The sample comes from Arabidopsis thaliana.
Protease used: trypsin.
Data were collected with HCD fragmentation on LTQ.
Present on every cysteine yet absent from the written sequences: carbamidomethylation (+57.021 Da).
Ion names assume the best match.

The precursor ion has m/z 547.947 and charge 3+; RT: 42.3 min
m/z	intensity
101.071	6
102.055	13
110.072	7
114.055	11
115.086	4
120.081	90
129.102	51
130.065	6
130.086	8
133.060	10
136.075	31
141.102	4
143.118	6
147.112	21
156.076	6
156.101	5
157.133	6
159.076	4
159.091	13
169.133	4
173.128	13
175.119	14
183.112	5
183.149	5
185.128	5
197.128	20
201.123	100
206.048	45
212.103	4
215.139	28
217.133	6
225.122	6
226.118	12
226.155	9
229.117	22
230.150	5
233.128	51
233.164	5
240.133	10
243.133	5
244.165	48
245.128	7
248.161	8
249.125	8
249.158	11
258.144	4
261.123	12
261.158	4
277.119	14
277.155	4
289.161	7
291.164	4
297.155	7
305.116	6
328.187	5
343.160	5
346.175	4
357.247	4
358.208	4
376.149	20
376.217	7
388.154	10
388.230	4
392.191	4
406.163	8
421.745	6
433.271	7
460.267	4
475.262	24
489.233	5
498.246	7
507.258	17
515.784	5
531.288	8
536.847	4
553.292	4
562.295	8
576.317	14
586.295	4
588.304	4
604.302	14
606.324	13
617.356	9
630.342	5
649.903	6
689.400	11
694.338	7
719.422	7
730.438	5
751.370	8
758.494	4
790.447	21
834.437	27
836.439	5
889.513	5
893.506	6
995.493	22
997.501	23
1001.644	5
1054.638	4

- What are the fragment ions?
  102.055: a1
120.081: immonium F
175.119: y1
215.139: a2
225.122: b2-H2O
243.133: b2
289.161: y2
388.230: y3
475.262: y4
498.246: y8++
553.292: y9-H2O++
562.295: y9++
586.295: y5-H2O
604.302: y5
751.370: y6
995.493: y8

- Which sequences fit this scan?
  1) ELFEKPFFESVNR	confident, 99%